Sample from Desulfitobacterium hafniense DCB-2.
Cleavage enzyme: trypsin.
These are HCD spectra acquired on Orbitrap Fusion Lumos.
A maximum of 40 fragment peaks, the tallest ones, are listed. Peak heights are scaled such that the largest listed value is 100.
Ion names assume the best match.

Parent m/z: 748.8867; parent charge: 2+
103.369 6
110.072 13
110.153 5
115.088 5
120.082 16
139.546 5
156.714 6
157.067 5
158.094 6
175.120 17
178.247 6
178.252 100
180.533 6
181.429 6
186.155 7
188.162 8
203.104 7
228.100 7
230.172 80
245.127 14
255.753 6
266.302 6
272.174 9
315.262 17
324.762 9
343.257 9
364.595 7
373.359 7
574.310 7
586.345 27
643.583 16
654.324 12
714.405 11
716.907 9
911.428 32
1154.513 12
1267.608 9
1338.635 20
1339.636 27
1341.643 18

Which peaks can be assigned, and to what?
- imm. F, 120.082
- y1-NH3, 158.094
- y1, 175.120
- cleaved tag, 230.172
- y2-NH3, 245.127
- a1, 315.262
- b1, 343.257
- b3, 586.345
- y6, 654.324
- b4, 714.405
- y8, 911.428
- y10, 1154.513

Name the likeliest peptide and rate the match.
[+229.1629]-LQDQETSGFSR
Assignment confidence: almost certain